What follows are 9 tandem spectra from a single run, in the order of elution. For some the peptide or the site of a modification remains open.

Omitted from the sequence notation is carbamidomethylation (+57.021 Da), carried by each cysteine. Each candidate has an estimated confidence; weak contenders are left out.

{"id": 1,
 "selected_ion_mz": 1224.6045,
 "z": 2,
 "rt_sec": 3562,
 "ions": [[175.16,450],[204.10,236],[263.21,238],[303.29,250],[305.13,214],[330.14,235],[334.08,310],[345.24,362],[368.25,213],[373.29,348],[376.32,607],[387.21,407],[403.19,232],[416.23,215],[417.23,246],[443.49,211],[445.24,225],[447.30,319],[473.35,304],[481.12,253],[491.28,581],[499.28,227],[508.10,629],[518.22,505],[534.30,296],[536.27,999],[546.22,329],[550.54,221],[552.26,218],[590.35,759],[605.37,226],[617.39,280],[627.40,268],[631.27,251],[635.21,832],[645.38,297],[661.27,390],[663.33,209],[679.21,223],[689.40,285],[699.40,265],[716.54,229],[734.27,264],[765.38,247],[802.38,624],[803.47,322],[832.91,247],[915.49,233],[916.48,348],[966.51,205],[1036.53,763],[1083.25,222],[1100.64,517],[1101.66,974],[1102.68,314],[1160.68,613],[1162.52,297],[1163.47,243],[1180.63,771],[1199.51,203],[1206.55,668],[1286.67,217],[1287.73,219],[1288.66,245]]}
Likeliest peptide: TVM[Oxidation]DAEQQQLSVGQINGSQLQR isolated at M+2 (prob. 0.99)
Labelled peaks:
y1+ +R 175.16
y2+ +Q 303.29
y3+ +L 416.23
y5+ +SQ 631.27
y7+ +NG 802.38
y8+ +I 915.49
y10+ +GQ 1100.64
y11+ +V 1199.51
y12+ +S 1286.67
b5+ 534.30
b6+ +E 663.33
b10+ 1160.68
b3-H2O+ 330.14
b4-H2O+ 445.24
b6-H2O+ 645.38
y7+ isotope 803.47
y12+ isotope 1287.73

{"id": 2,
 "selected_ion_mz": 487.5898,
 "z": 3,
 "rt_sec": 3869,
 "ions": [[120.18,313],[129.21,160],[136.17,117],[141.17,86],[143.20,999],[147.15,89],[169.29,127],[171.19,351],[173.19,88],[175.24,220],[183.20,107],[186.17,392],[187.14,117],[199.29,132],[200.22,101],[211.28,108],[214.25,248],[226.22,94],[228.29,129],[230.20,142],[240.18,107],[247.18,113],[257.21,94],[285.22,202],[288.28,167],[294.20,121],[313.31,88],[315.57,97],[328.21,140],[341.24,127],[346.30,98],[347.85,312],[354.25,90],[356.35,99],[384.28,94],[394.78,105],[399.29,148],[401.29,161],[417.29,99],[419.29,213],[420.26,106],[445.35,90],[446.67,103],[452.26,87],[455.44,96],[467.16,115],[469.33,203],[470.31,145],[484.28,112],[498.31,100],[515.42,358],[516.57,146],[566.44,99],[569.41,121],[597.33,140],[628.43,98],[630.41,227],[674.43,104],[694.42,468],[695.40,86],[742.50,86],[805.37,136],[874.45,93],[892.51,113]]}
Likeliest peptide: GINVNAPTPLW[Trp->Kynurenin]M[Oxidation]K (prob. 0.90)
Precursor mass error: -1.2 ppm
Labelled peaks:
y1+ +K 147.15
y2+ +M[Oxidation] 294.20
y3+ +W[Trp->Kynurenin] 484.28
y4+ +L 597.33
y5+ +P 694.42
y5++ 347.85
y7+ +PT 892.51
b2+ +GI 171.19
b5+ +NVN 498.31
b6+ +A 569.41
a2+ 143.20
a3+ 257.21
b3+ or b6++ 285.22
b4+ or b8++ 384.28
y5+ isotope 695.40

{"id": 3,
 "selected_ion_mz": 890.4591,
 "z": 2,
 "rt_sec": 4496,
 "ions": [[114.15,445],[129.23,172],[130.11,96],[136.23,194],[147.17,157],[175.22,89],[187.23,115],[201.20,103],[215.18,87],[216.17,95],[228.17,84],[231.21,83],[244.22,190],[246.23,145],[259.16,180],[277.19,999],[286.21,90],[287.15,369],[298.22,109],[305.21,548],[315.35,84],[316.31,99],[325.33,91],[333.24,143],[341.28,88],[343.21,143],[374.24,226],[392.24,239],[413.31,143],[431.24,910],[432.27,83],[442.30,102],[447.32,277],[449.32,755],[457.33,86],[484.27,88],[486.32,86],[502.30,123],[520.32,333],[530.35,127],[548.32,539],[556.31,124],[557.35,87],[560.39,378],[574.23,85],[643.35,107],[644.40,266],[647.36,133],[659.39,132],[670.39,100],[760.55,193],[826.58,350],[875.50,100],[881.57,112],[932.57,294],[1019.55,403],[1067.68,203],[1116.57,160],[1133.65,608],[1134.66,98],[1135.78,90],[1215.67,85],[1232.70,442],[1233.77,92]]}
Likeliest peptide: [Acetyl]-VYSGVVNSGDTVLNSVK (prob. 0.90)
Precursor mass error: -0.8 ppm
Labelled peaks:
y1+ +K 147.17
y2+ +V 246.23
y3+ +S 333.24
y4+ +N 447.32
y5+ +L 560.39
y6+ +V 659.39
y7+ +T 760.55
y8+ +D 875.50
y9+ +G 932.57
y10+ +S 1019.55
y11+ +N 1133.65
y12+ +V 1232.70
b2+ +[Acetyl]-VY 305.21
b3+ +S 392.24
b4+ +G 449.32
b5+ +V 548.32
b6+ +V 647.36
y1-H2O+ 129.23
y2-H2O+ 228.17
y11-NH3+ 1116.57
y12-NH3+ 1215.67
b2-H2O+ 287.15
b3-H2O+ 374.24
b4-H2O+ 431.24
b5-H2O+ 530.35
a1+ 114.15
a2+ 277.19
a5+ 520.32
parent-H2O++ 881.57
immonium Y 136.23
b4-H2O+ isotope 432.27
y11+ isotope 1134.66
y12+ isotope 1233.77

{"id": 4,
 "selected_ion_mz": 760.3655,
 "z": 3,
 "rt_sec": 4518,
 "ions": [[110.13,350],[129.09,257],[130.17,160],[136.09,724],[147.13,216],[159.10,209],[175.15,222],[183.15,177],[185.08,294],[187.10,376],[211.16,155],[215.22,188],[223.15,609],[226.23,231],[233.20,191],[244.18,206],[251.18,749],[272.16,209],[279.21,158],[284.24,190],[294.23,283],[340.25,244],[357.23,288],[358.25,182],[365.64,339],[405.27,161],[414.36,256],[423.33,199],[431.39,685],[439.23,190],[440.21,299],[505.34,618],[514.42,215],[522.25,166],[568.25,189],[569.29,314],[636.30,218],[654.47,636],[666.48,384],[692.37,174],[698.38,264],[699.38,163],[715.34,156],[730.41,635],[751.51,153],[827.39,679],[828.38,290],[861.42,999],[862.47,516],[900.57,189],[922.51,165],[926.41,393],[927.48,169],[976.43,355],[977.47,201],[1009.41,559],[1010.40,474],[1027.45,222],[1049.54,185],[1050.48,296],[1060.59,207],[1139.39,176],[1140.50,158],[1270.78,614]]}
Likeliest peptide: [Delta:H(2)C(2)]-LYHEEEVTLYDPQNVEFK (prob. 0.70); anything else (prob. 0.30)
Labelled peaks:
y1+ +K 147.13
y2+ +F 294.23
y3+ +E 423.33
y4+ +V 522.25
y5+ +N 636.30
y7+ +PQ 861.42
y7++ 431.39
y8+ +D 976.43
y9+ +Y 1139.39
b3+ +[Delta:H(2)C(2)]-LYH 440.21
b4+ +E 569.29
b5+ +E 698.38
b6+ +E 827.39
b6++ 414.36
b7+ +V 926.41
b8+ +T 1027.45
b8++ 514.42
y1-H2O+ 129.09
b8-H2O+ 1009.41
y3-H2O+ or b6-H2O++ 405.27
immonium H 110.13
immonium Y 136.09
b6+ isotope 828.38
y7+ isotope 862.47
b7+ isotope 927.48
y8+ isotope 977.47

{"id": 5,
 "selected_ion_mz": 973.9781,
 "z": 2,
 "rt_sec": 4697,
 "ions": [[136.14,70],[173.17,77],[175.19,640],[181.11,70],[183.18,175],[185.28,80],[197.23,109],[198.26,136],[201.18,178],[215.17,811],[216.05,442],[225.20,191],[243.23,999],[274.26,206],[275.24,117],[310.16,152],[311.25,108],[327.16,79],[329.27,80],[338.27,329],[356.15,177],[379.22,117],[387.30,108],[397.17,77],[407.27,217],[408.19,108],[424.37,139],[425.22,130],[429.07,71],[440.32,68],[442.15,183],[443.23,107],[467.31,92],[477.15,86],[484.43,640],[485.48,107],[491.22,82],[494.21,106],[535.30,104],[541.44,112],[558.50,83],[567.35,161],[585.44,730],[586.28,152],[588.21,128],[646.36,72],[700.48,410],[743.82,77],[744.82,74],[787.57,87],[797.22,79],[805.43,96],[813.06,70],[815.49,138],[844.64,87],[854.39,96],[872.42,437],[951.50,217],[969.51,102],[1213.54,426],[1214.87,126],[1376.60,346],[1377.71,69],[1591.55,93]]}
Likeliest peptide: ELLSQYD[Dehydrated]FPGDDTPIVR (prob. 0.85); ELLS[Dehydrated]QYDFPGDDTPIVR (prob. 0.05)
The peaks do not settle the modification site.
Precursor mass error: -0.3 ppm
Labelled peaks (first sequence):
y1+ +R 175.19
y2+ +V 274.26
y3+ +I 387.30
y4+ +P 484.43
y5+ +T 585.44
y6+ +D 700.48
y7+ +D 815.49
y8+ +G 872.42
y9+ +P 969.51
y11+ +D[Dehydrated]F 1213.54
y12+ +Y 1376.60
b2+ +EL 243.23
b3+ +L 356.15
y4-NH3+ 467.31
y5-H2O+ 567.35
y9-H2O+ 951.50
y13-H2O++ 743.82
y14-H2O++ 787.57
b2-H2O+ 225.20
b3-H2O+ 338.27
a2+ 215.17
immonium Y 136.14
y5+ isotope 586.28
y12+ isotope 1377.71

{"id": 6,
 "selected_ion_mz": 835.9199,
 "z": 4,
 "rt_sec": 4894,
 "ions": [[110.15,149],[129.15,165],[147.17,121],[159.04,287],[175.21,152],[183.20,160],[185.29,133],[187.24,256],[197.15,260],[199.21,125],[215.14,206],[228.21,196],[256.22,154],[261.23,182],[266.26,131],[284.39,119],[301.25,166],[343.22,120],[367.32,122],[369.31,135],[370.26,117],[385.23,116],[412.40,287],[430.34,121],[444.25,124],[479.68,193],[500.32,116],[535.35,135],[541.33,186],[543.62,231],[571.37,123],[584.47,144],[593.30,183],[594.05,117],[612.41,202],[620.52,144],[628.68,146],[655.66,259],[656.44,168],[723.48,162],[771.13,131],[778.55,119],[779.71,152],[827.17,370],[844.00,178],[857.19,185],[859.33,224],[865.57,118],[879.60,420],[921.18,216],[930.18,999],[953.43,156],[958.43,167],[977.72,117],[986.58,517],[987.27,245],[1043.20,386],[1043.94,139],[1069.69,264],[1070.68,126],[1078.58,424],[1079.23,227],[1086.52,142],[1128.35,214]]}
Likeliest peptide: DANDTGSTD[Dehydrated]VQVALLTAQINHLQGHFAEHKK (prob. 0.25); DAND[Dehydrated]TGSTDVQVALLTAQINHLQGHFAEHKK (prob. 0.20); DANDTGST[Dehydrated]DVQVALLTAQINHLQGHFAEHKK (prob. 0.15); DANDTGS[Dehydrated]TDVQVALLTAQINHLQGHFAEHKK (prob. 0.15); anything else (prob. 0.25)
The peaks do not settle the modification site.
Labelled peaks (first sequence):
y1+ +K 147.17
y3+ +HK 412.40
y4+ +E 541.33
y5+ +A 612.41
y8+ +GHF 953.43
y12++ 723.48
y14++ +QI 844.00
y15++ +A 879.60
y16++ +T 930.18
y17++ +L 986.58
y18++ +L 1043.20
y19++ +A 1078.58
y20++ +V 1128.35
b2+ +DA 187.24
b3+ +N 301.25
b9+ 859.33
b10+ +V 958.43
b11+ +Q 1086.52
y1-H2O+ 129.15
a2+ 159.04
immonium H 110.15

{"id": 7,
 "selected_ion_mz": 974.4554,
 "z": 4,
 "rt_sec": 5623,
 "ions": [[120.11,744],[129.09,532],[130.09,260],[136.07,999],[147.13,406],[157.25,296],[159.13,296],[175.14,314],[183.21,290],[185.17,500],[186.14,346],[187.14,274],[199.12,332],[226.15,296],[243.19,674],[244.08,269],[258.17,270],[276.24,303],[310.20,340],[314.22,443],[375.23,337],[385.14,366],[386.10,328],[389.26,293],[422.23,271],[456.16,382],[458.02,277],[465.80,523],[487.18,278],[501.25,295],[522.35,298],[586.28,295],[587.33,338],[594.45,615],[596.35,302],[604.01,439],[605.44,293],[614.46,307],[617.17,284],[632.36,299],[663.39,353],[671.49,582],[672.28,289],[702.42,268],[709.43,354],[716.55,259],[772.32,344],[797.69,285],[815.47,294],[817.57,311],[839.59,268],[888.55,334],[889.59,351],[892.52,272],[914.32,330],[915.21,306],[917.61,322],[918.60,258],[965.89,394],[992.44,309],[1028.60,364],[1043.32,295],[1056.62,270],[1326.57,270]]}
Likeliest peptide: NQAAAMGGNVLYGVSSPSQGM[Oxidation]LSSFVPTASEMN[Deamidated]GQVYK (prob. 0.55); NQAAAM[Oxidation]GGNVLYGVSSPSQGMLSSFVPTASEMN[Deamidated]GQVYK (prob. 0.25); NQAAAMGGNVLYGVSSPSQGMLSSFVPTASEM[Oxidation]N[Deamidated]GQVYK (prob. 0.05)
The peaks do not settle the modification site.
Labelled peaks (first sequence):
y1+ +K 147.13
y2+ +Y 310.20
y5+ +GQV 594.45
y6+ +N[Deamidated] 709.43
y9+ +SEM 1056.62
y12++ +PTA 663.39
b2+ +NQ 243.19
b3+ +A 314.22
b4+ +A 385.14
b5+ +A 456.16
b6+ +M 587.33
b9+ +GGN 815.47
b10++ +V 458.02
y1-H2O+ 129.09
b2-NH3+ 226.15
immonium F 120.11
immonium Y 136.07

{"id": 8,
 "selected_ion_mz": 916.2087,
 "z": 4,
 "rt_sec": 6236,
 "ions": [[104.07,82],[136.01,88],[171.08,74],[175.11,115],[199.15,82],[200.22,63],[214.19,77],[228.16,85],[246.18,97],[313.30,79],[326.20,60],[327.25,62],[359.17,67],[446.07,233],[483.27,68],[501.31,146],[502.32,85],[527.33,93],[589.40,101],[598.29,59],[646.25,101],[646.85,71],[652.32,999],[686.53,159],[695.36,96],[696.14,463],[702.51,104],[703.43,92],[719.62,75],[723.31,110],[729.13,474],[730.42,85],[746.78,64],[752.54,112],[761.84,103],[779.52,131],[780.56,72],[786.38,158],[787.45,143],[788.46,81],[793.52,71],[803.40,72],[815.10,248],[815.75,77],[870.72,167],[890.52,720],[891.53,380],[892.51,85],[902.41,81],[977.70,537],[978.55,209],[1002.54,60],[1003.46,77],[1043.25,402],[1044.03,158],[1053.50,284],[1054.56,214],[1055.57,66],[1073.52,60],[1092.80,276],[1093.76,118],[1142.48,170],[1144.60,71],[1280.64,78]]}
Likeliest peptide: [Delta:H(2)C(2)]-RGQDDAIMEQHHIAPIDMVVVNLYPFAETVAR (prob. 0.40); anything else (prob. 0.60)
Labelled peaks:
y1+ +R 175.11
y2+ +A 246.18
y6+ 646.25
y7+ +F 793.52
y8+ +P 890.52
y9+ +Y 1053.50
y9++ 527.33
y11+ +NL 1280.64
b4+ 483.27
b5+ +D 598.29
b13++ 779.52
b14++ +A 815.10
b17++ +PID 977.70
b18++ +M 1043.25
b18+++ 696.14
b19++ +V 1092.80
b19+++ 729.13
b20+++ +V 761.84
b23+++ +VNL 870.72
y2-H2O+ 228.16
y3-H2O+ 327.25
y4+ or y8++ 446.07
b17+++ or b6-NH3+ 652.32
b20++ or a10+ 1142.48
immonium M 104.07
immonium Y 136.01
y8+ isotope 891.53
y9+ isotope 1054.56

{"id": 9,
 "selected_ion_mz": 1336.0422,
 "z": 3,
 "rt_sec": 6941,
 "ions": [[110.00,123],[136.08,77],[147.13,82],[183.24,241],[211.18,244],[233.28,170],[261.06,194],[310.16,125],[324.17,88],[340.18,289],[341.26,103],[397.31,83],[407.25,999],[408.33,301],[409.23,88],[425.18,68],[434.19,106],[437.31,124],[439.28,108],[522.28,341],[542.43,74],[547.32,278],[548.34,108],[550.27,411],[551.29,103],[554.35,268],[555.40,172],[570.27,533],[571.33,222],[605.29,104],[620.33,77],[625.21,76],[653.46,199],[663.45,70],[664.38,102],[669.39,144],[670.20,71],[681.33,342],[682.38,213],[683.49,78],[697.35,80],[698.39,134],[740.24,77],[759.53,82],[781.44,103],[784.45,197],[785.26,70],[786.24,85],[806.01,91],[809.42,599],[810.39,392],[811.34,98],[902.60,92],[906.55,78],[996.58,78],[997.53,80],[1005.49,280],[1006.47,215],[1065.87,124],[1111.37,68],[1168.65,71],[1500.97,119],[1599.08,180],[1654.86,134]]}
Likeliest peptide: ILDAHMQPVPPGVAGDLYLTGIQLAQGYLGRPDLTASR isolated at M+2 (prob. 0.90)
Labelled peaks:
y4+ 434.19
y5+ +L 547.32
y7+ +PD 759.53
y12++ 653.46
b5+ 550.27
b6+ +M 681.33
b7+ +Q 809.42
b8+ +P 906.55
b9+ +V 1005.49
b3-H2O+ 324.17
b6-H2O+ 663.45
a5+ 522.28
a7+ 781.44
y20++ or y31+++ 1065.87
immonium H 110.00
immonium Y 136.08
y5+ isotope 548.34
b5+ isotope 551.29
b7+ isotope 810.39
b9+ isotope 1006.47

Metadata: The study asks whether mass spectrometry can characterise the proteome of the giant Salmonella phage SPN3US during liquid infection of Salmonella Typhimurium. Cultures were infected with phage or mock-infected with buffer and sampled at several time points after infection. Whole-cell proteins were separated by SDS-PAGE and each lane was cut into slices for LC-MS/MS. Recorded for this sample: organism: Salmonella enterica serovar Typhimurium; material: cells; medium: M9CA medium with glucose. The protease here was trypsin. Acquisition was done on Orbitrap Fusion Lumos. Fragment tolerance: 0.5 m/z.